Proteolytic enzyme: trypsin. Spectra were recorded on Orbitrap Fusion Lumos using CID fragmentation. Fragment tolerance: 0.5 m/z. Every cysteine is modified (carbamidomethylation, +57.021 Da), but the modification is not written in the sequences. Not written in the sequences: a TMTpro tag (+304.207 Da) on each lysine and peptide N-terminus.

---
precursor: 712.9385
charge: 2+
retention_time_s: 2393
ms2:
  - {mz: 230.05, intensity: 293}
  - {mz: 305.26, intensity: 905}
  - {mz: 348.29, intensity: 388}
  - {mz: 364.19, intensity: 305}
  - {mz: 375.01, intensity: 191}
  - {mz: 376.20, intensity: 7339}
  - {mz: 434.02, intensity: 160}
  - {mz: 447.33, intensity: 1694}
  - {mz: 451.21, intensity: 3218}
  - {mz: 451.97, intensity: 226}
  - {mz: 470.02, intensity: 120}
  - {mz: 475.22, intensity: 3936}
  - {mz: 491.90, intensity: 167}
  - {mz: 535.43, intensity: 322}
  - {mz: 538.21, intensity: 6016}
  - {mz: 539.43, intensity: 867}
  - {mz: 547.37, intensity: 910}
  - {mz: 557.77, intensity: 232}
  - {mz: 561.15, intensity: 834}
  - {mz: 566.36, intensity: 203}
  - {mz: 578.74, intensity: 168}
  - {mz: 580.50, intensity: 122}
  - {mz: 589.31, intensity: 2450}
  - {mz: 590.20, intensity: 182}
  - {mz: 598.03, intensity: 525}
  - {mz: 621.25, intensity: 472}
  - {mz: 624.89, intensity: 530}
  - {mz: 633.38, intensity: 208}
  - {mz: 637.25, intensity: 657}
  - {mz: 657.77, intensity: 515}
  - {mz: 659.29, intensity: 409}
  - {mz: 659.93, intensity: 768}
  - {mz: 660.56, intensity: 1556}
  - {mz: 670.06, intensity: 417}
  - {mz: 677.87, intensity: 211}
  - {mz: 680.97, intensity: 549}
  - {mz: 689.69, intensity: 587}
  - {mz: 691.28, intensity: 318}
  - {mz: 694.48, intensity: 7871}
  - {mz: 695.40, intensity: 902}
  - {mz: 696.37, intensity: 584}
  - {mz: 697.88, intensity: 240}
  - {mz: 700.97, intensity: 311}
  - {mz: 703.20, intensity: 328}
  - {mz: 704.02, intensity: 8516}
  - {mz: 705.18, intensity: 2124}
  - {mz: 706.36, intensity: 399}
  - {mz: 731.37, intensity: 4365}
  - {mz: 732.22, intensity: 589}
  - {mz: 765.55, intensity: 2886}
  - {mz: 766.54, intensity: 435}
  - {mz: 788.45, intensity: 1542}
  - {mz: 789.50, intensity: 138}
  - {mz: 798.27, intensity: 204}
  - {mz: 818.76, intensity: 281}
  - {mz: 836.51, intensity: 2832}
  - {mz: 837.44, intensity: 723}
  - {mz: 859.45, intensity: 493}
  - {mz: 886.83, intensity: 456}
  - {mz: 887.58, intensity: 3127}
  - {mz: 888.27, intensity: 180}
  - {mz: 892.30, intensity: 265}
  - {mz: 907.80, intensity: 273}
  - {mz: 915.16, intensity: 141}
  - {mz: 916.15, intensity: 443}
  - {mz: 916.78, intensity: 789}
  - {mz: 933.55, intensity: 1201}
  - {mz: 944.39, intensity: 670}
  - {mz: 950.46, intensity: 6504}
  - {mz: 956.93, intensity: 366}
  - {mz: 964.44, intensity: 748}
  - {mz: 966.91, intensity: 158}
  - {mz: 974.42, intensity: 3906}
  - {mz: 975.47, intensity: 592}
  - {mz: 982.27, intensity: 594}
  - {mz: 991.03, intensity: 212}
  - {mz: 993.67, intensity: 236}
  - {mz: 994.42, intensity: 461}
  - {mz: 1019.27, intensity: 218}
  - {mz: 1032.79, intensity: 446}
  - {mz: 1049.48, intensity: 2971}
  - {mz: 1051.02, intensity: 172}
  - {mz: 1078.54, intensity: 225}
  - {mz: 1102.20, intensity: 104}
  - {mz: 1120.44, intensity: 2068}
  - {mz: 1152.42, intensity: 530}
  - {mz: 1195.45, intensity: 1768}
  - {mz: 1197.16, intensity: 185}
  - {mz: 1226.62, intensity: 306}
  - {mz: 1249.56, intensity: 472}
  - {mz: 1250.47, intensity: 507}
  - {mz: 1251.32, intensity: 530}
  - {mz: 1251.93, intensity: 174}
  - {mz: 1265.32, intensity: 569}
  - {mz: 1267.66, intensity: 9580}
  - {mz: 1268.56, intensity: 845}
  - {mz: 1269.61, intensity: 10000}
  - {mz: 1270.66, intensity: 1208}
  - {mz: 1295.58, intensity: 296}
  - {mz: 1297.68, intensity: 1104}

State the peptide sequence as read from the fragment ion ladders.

The precursor at m/z 712.9385, charge 2+, has a neutral mass of 1423.862 Da.

The y-ion series, read from the C-terminus, with a start of 19.018 (water plus a proton):
y1 451.21: +432.19 = K(+304.21)
y2 538.21: +87.00 = S
y3 637.25: +99.04 = V
y4 694.48: +57.23 = G
y5 765.55: +71.07 = A
y6 836.51: +70.96 = A
y7 950.46: +113.95 = N
y8 1049.48: +99.02 = V
Remaining mass between the last y ion and MH+: 375.39 = A with the terminal +304.21

Take a proton (1.007) as the start and read the b series from the N-terminus:
b1 376.20: +375.19 = A with the terminal +304.21
b2 475.22: +99.02 = V
b3 589.31: +114.09 = N
b4 660.56: +71.25 = A
b5 731.37: +70.81 = A
b6 788.45: +57.08 = G
b7 887.58: +99.13 = V
b8 974.42: +86.84 = S
MH+ - H2O - last b ion: 432.44 = K(+304.21)

The peptide AVNAAGVSK is the match, with a theoretical mass of 1423.864 Da.

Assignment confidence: 0.99
Labelled peaks: 348.29 a1; 376.20 b1; 447.33 a2; 451.21 y1; 475.22 b2; 538.21 y2; 561.15 a3; 589.31 b3; 590.20 b3 M+1; 637.25 y3; 660.56 b4; 694.48 y4; 695.40 y4 M+1; 704.02 precursor-H2O^2; 731.37 b5; 732.22 b5 M+1; 765.55 y5; 766.54 y5 M+1; 788.45 b6; 789.50 b6 M+1; 836.51 y6; 837.44 y6 M+1; 887.58 b7; 933.55 y7-NH3; 950.46 y7; 974.42 b8; 975.47 b8 M+1; 1049.48 y8